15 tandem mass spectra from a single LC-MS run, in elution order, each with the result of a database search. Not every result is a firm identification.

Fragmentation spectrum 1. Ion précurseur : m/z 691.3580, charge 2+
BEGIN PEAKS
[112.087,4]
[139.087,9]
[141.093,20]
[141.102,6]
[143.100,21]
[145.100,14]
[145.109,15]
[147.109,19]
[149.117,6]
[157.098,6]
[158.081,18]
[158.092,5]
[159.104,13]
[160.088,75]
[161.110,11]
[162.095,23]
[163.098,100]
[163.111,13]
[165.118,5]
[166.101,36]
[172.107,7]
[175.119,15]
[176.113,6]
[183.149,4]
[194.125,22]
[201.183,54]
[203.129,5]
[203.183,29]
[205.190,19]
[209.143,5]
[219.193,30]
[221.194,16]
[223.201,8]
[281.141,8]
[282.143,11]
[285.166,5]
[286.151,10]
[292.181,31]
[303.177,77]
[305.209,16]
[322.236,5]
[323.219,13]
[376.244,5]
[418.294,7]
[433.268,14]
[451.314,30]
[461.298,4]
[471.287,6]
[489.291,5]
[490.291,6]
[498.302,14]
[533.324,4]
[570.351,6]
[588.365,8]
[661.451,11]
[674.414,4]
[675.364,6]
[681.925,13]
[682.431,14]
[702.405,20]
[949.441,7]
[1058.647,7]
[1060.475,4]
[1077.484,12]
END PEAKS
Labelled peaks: imm. R-NH3 at 112.087 | y1-NH3 at 158.092 | y1 at 175.119 | y2-H2O at 285.166 | y2-NH3 at 286.151 | y2 at 303.177 | whole tag at 305.209 | b1 at 433.268 | b2 at 490.291 | a3 at 533.324 | b4 at 675.364 | y9 at 949.441
Candidate: (+304.21)-QGANFAADQR - medium

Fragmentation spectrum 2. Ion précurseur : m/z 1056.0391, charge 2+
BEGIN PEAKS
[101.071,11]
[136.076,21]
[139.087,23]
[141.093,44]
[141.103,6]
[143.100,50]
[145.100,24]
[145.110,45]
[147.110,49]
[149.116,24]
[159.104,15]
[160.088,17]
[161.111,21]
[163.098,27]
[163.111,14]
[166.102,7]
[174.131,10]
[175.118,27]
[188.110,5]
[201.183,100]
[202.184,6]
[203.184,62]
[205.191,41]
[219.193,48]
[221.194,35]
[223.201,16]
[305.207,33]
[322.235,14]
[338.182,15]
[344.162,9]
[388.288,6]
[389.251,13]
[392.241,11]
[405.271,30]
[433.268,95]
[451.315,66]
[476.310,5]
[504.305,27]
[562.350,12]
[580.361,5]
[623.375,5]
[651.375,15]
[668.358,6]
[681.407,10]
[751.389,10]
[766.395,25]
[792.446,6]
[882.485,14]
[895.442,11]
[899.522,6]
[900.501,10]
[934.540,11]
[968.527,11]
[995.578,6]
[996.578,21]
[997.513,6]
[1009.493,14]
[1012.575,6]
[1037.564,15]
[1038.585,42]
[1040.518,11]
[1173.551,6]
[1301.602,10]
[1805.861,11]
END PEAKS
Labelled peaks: imm. Q at 101.071 | imm. Y at 136.076 | a1 at 405.271 | b1 at 433.268 | y1 at 451.315 | a2 at 476.310 | b2 at 504.305 | y2-H2O at 562.350 | y2 at 580.361 | a3 at 623.375 | b3 at 651.375 | y3 at 681.407 | b4 at 766.395 | y4-NH3 at 792.446 | b5 at 895.442 | b6 at 1009.493
Candidate: (+304.21)-QAFDENYQQTEK(+304.21) via the M+2 peak - fairly high or (+304.21)-QAFDENYQ(+0.98)QTEK(+304.21) via the M+1 peak - very low
Share of listed intensity explained: 26%; Species: Microcystis aeruginosa; Residues whose order the peaks leave open: Y7-Q9

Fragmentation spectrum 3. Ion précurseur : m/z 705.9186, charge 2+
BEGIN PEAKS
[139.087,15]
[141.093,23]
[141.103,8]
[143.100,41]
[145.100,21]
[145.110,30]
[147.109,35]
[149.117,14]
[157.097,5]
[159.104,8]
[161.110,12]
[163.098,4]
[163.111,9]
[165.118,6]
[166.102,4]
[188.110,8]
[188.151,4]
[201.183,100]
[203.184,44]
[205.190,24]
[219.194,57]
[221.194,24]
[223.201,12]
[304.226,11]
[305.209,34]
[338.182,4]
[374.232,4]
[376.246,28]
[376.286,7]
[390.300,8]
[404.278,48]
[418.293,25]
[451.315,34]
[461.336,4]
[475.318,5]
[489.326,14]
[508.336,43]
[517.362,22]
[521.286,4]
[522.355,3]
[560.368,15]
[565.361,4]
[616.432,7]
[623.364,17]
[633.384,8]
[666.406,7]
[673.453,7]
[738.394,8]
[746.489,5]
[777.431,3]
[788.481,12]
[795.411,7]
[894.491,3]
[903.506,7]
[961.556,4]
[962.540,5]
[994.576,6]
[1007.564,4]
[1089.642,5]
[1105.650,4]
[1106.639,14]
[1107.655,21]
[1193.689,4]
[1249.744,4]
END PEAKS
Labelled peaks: a1 at 376.286 | b1 at 404.278 | y1 at 451.315 | y2 at 508.336 | b2 at 517.362 | b3 at 616.432 | y3 at 623.364 | b4 at 673.453 | y4 at 738.394 | b5 at 788.481 | y5 at 795.411 | y6 at 894.491 | b6 at 903.506 | y7 at 1007.564
Candidate: (+304.21)-VLVGDN(+0.98)GK(+304.21) - high
Share of listed intensity explained: 23%; Species: Microcystis aeruginosa; Residues whose order the peaks leave open: none

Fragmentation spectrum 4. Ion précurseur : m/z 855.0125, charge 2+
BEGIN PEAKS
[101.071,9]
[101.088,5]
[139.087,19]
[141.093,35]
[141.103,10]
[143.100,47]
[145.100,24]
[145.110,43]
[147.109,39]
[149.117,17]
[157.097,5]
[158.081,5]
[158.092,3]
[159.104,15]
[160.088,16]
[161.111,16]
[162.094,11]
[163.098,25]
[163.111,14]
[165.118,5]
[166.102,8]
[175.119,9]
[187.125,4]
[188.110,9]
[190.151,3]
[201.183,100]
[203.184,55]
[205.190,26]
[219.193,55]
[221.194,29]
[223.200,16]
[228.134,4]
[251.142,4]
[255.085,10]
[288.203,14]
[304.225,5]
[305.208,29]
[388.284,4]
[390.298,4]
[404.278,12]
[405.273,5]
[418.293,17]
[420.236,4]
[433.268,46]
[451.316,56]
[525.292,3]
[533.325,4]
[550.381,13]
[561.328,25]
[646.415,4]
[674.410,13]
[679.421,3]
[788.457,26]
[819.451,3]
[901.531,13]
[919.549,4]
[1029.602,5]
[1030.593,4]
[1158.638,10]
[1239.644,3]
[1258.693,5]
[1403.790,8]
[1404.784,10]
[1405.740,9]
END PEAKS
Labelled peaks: imm. Q at 101.071 | whole tag at 305.208 | a1 at 405.273 | b1 at 433.268 | y1 at 451.316 | a2 at 533.325 | y2 at 550.381 | b2 at 561.328 | a3 at 646.415 | b3 at 674.410 | y3 at 679.421 | b4 at 788.457 | b5 at 901.531 | b6 at 1029.602 | b7 at 1158.638
Candidate: (+304.21)-QQLNIQEVK(+304.21) via the M+1 peak - high
Share of listed intensity explained: 25%; Species: Microcystis aeruginosa; Residues whose order the peaks leave open: none

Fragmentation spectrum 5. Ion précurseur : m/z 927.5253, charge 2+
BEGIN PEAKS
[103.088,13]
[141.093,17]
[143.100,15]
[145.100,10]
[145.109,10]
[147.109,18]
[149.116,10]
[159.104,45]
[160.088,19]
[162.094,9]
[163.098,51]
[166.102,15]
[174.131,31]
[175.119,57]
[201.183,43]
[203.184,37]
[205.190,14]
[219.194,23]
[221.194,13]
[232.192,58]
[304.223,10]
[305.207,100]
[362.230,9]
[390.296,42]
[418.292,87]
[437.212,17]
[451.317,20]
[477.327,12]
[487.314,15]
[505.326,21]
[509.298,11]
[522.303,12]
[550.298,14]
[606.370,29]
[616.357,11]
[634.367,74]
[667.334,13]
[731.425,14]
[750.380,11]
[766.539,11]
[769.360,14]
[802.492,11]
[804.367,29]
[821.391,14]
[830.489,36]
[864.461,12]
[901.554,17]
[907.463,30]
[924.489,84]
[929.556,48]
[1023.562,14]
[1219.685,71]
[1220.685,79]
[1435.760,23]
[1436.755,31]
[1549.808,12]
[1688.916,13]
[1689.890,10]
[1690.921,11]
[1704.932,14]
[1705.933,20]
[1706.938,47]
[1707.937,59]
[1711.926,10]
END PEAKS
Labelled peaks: y1 at 175.119 | a1 at 390.296 | b1 at 418.292 | int. PPQN at 437.212 | a2 at 477.327 | b2-H2O at 487.314 | b2 at 505.326 | int. PPQNI at 550.298 | a3 at 606.370 | b3-H2O at 616.357 | b3 at 634.367 | b4 at 731.425 | a5 at 802.492 | b5 at 830.489 | y8-NH3 at 907.463 | y8 at 924.489 | b6 at 929.556 | y9 at 1023.562 | y11 at 1219.685 | y11 iso1 at 1220.685 | y13 at 1435.760 | y13 iso1 at 1436.755
Candidate: (+304.21)-ISEPVVPPQNIAER via the M+1 peak - high
Share of listed intensity explained: 47%; Species: Microcystis aeruginosa; Residues whose order the peaks leave open: P7-E13

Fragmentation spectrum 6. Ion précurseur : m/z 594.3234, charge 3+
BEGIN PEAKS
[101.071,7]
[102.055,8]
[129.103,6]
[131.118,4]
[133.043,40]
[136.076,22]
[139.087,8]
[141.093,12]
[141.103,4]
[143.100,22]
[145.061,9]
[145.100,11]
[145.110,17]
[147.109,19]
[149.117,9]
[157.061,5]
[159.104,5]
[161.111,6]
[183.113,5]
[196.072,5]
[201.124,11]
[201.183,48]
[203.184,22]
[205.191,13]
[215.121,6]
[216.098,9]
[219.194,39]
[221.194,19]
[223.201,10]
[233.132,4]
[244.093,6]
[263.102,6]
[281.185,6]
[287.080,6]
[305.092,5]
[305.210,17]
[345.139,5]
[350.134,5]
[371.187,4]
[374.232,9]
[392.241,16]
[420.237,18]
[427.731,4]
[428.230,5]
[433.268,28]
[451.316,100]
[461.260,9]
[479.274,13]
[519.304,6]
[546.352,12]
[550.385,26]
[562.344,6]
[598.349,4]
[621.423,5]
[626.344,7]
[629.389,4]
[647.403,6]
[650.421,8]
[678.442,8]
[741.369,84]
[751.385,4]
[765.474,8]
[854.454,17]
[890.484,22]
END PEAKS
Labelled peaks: imm. C(cam) at 133.043 | int. SGA at 216.098 | int. C(+57.02)SG-H2O at 287.080 | int. C(+57.02)SG at 305.092 | whole tag at 305.210 | int. SFD at 350.134 | y5-H2O++ at 374.232 | b1 at 392.241 | y1 at 451.316 | b2-H2O at 461.260 | b2 at 479.274 | y2 at 550.385 | a3 at 598.349 | y3 at 621.423 | b3 at 626.344 | y4 at 678.442 | b4 at 741.369 | y5 at 765.474 | b5 at 854.454
Candidate: (+304.21)-SSFDLC(+57.02)SGAVK(+304.21) via the M+2 peak - high
Share of listed intensity explained: 43%; Species: Microcystis aeruginosa; Residues whose order the peaks leave open: none

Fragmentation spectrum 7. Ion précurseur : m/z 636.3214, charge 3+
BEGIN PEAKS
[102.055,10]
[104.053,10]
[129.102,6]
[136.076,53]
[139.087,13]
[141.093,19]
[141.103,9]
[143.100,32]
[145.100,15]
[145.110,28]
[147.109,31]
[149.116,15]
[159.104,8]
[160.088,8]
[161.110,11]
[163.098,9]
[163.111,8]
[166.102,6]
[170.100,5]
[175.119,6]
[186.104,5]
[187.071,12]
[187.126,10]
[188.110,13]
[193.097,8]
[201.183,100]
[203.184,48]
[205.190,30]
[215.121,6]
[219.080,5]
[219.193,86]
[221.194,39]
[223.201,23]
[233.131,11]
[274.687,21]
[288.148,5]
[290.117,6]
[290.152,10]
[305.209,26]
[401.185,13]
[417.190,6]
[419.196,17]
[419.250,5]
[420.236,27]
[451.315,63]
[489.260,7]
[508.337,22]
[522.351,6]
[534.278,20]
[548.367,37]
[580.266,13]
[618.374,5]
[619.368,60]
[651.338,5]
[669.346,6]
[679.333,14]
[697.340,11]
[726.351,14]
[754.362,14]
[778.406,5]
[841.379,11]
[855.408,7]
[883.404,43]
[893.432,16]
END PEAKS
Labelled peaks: imm. M at 104.053 | imm. Y at 136.076 | y2++ at 274.687 | whole tag at 305.209 | b1 at 420.236 | y1 at 451.315 | y2 at 548.367 | b2 at 580.266 | a3 at 651.338 | b3 at 679.333 | b4 at 778.406 | b5 at 893.432
Candidate: (+304.21)-N(+0.98)C(+57.02)VVDMGYDPK(+304.21) - high
Share of listed intensity explained: 24%; Species: Microcystis aeruginosa; Residues whose order the peaks leave open: M6-D9

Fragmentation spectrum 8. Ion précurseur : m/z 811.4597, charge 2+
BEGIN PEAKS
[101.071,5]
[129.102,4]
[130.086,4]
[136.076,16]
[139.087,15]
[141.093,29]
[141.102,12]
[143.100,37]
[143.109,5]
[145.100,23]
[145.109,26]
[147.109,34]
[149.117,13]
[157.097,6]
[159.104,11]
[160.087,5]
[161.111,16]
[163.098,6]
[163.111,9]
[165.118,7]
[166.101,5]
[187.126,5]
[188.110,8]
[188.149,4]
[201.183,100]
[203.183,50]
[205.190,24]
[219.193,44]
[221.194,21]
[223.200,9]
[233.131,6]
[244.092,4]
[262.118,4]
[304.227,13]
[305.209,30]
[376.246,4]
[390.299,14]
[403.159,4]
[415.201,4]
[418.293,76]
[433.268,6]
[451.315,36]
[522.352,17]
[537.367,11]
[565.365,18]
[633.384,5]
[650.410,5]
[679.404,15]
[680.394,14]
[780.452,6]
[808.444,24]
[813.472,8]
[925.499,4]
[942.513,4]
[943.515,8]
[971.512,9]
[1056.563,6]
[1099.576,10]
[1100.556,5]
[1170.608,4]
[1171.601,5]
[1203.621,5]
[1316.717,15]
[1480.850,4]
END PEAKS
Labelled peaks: imm. Q at 101.071 | imm. Y at 136.076 | whole tag at 305.209 | a1 at 390.299 | b1 at 418.293 | y1 at 451.315 | y2 at 522.352 | a2 at 537.367 | b2 at 565.365 | y3-NH3 at 633.384 | y3 at 650.410 | b3 at 679.404 | a4 at 780.452 | b4 at 808.444 | y4 at 813.472 | y5 at 942.513 | a5 at 943.515 | b5 at 971.512 | y6 at 1056.563 | b6 at 1099.576 | b7 at 1170.608 | b7 iso1 at 1171.601 | y7 at 1203.621
Candidate: (+304.21)-LFNEYQAK(+304.21) via the M+1 peak - high
Share of listed intensity explained: 35%; Species: Microcystis aeruginosa; Residues whose order the peaks leave open: none

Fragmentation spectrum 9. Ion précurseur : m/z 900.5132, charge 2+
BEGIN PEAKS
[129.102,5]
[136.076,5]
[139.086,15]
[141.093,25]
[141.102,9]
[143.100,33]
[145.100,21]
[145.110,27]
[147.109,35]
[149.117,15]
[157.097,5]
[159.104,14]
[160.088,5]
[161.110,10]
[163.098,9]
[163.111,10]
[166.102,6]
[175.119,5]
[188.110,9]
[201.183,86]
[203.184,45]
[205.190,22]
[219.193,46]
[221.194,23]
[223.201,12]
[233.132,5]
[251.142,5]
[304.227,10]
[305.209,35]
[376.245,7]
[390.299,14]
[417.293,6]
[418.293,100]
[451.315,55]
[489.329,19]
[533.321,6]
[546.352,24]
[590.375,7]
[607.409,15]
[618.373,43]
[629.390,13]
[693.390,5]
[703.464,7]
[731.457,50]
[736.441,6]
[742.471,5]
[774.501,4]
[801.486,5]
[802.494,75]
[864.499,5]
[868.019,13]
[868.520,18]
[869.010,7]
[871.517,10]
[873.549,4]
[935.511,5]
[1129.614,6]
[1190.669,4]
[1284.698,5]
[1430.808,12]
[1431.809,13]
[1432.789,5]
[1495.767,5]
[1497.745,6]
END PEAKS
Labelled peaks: whole tag at 305.209 | a1 at 390.299 | b1 at 418.293 | y1 at 451.315 | b2 at 546.352 | y3-NH3 at 590.375 | y3 at 607.409 | b3-CH4SO at 629.390 | b3 at 693.390 | y4 at 736.441 | b4-CH4SO at 742.471 | y5 at 864.499 | b5-CH4SO at 871.517 | b5 at 935.511 | b9-CH4SO at 1284.698
Candidate: (+304.21)-LQM(+15.99)LEQEGVK(+304.21) via the M+1 peak - high
Share of listed intensity explained: 27%; Species: Microcystis aeruginosa; Residues whose order the peaks leave open: L4-E5, G8-V9

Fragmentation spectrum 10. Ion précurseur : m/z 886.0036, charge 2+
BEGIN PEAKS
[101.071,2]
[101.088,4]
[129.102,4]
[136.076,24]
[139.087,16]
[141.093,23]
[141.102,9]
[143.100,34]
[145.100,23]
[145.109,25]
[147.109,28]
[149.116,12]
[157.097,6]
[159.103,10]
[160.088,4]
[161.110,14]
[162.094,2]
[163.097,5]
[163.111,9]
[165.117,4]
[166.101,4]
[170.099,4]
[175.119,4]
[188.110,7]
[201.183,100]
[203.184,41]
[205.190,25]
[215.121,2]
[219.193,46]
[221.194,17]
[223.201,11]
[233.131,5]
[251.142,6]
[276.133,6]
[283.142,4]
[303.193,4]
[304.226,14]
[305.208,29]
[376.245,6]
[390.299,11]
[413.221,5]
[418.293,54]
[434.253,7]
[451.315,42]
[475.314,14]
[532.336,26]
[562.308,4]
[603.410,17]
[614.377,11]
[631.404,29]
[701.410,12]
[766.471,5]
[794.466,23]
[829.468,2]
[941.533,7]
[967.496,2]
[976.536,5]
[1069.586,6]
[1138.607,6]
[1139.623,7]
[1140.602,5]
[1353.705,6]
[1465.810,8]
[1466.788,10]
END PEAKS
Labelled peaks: imm. Q at 101.071 | imm. Y at 136.076 | whole tag at 305.208 | a1 at 390.299 | b1 at 418.293 | y1 at 451.315 | b2 at 475.314 | b3 at 532.336 | a4 at 603.410 | y2 at 614.377 | b4 at 631.404 | y3 at 701.410 | a5 at 766.471 | b5 at 794.466 | y4 at 829.468 | b6 at 941.533 | y5 at 976.536 | b7 at 1069.586 | b8-H2O at 1138.607
Candidate: (+304.21)-LGGVYFQSYK(+304.21) via the M+1 peak - high
Share of listed intensity explained: 35%; Species: Microcystis aeruginosa; Residues whose order the peaks leave open: none

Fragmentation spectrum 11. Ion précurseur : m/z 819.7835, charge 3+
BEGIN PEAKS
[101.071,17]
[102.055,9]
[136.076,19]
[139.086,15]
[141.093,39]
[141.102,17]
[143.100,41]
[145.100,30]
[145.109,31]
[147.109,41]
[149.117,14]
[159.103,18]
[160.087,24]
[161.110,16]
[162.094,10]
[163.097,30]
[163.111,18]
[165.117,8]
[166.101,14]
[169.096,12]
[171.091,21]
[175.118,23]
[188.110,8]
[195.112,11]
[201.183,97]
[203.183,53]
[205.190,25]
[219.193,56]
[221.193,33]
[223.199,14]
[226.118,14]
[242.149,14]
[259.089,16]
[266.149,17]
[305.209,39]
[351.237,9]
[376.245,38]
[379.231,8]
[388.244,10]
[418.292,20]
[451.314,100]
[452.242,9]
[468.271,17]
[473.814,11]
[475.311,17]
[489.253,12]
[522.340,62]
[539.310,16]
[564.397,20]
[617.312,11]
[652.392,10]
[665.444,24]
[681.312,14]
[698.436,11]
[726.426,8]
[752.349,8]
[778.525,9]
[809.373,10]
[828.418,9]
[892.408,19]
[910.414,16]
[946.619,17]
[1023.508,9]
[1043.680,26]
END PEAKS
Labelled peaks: imm. Q at 101.071 | int. PPA at 266.149 | whole tag at 305.209 | int. PPAL at 379.231 | y1 at 451.314 | b1 at 452.242 | y6++ at 473.814 | y7++ at 522.340 | y2 at 564.397 | b4-CH4SO at 617.312 | y3 at 665.444 | b4 at 681.312 | b5 at 752.349 | y4 at 778.525 | b6 at 809.373 | b7-H2O at 892.408 | b7 at 910.414 | y6 at 946.619 | b8 at 1023.508 | y7 at 1043.680
Candidate: (+304.21)-M(+15.99)GGDAGTLQFDPPALTIK(+304.21) via the M+1 peak - high
Share of listed intensity explained: 32%; Species: Microcystis aeruginosa; Residues whose order the peaks leave open: G2-D4, Q9-D11, P13-A14

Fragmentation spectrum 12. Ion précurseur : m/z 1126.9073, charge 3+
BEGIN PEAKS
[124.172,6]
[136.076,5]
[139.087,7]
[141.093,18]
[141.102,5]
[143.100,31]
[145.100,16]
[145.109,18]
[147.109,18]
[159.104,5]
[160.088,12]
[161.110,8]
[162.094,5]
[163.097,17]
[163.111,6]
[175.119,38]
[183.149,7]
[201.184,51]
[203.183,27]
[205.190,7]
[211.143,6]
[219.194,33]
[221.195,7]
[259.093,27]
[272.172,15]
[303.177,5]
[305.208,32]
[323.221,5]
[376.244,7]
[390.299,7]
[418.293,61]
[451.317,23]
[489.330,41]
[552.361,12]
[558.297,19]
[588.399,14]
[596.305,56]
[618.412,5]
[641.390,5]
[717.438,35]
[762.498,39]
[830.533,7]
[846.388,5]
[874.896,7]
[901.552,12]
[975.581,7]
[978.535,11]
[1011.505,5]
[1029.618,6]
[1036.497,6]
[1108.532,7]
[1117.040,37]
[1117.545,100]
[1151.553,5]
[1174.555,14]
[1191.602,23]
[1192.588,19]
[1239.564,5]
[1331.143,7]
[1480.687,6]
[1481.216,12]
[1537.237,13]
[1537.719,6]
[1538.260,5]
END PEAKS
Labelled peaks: imm. Y at 136.076 | y1 at 175.119 | y2 at 303.177 | a1 at 390.299 | b1 at 418.293 | b2 at 489.330 | y5 at 558.297 | b3 at 588.399 | y10++ at 596.305 | b4 at 717.438 | b5 at 830.533 | y16++ at 846.388 | y17++ at 874.896 | b6 at 901.552 | b7 at 1029.618 | y23-NH3++ at 1108.532 | y23++ at 1117.040 | y9-NH3 at 1117.545 | y24++ at 1174.555 | y10 at 1191.602
Candidate: (+304.21)-LAVELAQN(+0.98)GASAVVGPSGGSDGWAYRPSAQR via the M+2 peak - fairly high
Share of listed intensity explained: 46%; Species: Microcystis aeruginosa; Residues whose order the peaks leave open: G9-V14, P16-D21, G22-R26, P27-A29

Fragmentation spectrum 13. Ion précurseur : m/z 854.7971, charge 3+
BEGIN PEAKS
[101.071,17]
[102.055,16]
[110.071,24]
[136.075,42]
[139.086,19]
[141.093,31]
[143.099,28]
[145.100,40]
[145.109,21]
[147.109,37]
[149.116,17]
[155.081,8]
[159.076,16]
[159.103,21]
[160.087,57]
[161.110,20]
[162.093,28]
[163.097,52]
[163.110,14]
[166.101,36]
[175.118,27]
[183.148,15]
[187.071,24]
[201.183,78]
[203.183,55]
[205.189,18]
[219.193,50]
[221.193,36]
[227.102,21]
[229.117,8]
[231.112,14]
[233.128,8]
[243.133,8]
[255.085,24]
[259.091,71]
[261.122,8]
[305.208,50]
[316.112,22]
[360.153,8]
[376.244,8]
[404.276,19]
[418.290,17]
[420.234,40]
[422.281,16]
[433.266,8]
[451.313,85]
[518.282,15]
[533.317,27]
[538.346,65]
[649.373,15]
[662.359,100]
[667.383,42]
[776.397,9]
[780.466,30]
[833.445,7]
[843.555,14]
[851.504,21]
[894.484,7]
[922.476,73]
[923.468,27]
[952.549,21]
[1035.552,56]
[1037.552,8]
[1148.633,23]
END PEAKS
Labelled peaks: imm. E at 102.055 | imm. Y at 136.075 | whole tag at 305.208 | int. N(+0.98)AE at 316.112 | b1 at 420.234 | y1 at 451.313 | b2 at 533.317 | y2 at 538.346 | y3-H2O at 649.373 | b3 at 662.359 | y3 at 667.383 | y4 at 780.466 | y5 at 851.504 | b5 at 922.476 | y6 at 952.549 | b6 at 1035.552 | b7 at 1148.633
Candidate: (+304.21)-DLEPYIIN(+0.98)AEFTALESK(+304.21) - low or (+304.21)-DLEPYIINAEFTALESK(+304.21) via the M+1 peak - low
Species: Microcystis aeruginosa

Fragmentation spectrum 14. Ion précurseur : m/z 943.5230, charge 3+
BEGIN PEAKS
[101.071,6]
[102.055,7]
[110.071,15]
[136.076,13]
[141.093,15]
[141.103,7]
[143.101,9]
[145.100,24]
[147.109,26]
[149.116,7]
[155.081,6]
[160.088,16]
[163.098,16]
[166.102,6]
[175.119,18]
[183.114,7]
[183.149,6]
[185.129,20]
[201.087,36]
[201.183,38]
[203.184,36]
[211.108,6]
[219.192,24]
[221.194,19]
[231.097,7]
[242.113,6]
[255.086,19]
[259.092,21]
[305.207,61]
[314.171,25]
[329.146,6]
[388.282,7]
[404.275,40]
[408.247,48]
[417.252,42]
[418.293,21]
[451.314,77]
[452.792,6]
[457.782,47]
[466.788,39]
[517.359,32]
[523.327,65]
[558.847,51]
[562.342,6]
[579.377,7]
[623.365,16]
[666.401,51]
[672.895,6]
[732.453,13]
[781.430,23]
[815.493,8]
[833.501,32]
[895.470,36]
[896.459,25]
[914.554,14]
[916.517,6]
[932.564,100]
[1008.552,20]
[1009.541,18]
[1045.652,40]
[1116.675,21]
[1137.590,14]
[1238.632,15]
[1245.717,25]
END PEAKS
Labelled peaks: imm. Q at 101.071 | imm. E at 102.055 | whole tag at 305.207 | int. LAE at 314.171 | b1 at 404.275 | y1 at 451.314 | b2 at 517.359 | y2-NH3 at 562.342 | y2 at 579.377 | y3 at 666.401 | b4 at 732.453 | y4 at 781.430 | b5-H2O at 815.493 | b5 at 833.501 | y5 at 895.470 | b6-H2O at 914.554 | b6 at 932.564 | y6 at 1008.552 | b7 at 1045.652 | b8 at 1116.675 | y7 at 1137.590 | y8 at 1238.632 | b9 at 1245.717
Candidate: (+304.21)-VLTNTVLAEVSSATELNDSQK(+304.21) via the M+1 peak - high
Share of listed intensity explained: 45%; Species: Microcystis aeruginosa; Residues whose order the peaks leave open: T3-N4, V10-A13

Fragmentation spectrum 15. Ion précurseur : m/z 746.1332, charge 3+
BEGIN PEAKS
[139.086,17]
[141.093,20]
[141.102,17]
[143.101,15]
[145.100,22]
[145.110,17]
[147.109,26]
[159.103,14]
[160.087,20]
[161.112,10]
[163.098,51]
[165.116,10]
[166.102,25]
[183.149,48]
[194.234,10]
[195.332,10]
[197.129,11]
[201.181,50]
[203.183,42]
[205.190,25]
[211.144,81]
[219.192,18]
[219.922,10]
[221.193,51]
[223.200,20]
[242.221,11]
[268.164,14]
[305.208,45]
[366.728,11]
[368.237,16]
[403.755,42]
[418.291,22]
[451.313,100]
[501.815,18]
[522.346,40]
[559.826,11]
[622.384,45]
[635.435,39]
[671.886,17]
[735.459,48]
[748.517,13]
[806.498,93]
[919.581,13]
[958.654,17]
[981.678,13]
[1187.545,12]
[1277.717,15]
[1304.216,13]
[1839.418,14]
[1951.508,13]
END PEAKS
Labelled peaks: whole tag at 305.208 | b1 at 418.291 | y1 at 451.313 | y2 at 522.346 | b3 at 622.384 | y3 at 635.435 | b4 at 735.459 | y4 at 748.517 | b5 at 806.498 | b6 at 919.581 | y6 at 958.654 | b10 at 1277.717
Candidate: (+304.21)-LGFIALTDAAPLIIAK(+304.21) via the M+1 peak - high
Share of listed intensity explained: 37%; Species: Microcystis aeruginosa; Residues whose order the peaks leave open: G2-F3, T7-A10, P11-L12

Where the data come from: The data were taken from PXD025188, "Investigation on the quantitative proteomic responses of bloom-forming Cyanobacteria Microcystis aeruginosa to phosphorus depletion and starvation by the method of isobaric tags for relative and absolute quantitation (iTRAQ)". Sample organism: Microcystis aeruginosa. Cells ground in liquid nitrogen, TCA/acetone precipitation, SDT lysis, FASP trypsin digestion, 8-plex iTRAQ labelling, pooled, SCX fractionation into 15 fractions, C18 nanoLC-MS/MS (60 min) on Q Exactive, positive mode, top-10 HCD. Conditions of this sample: strain: FACHB-905; material: cells; medium: BG-11 with varied phosphorus; time: 7 days; mixed conditions: phosphorus 5.4 mg/L (2 replicates), 0.054 mg/L (3 replicates), 0 mg/L (3 replicates); fraction: SCX fraction 7. Proteolysis: trypsin. Peptides were fragmented with HCD and the spectra were recorded on Q Exactive HF.